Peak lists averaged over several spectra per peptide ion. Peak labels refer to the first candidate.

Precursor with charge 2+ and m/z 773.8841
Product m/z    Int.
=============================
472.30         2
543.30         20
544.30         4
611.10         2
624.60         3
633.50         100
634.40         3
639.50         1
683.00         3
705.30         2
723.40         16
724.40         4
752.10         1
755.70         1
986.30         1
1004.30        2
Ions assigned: y5 543.30, y5 13C 544.30, y12-18^2 624.60, y12^2 633.50, y13^2 683.00, b10 1004.30
Proposed peptide: Q(pyro)AVPGPQQSQPPSSR
Estimated probability: 0.60

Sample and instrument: The sample was taken from Rattus norvegicus. Fragmentation used: CID. Fragment tolerance: 0.5 m/z.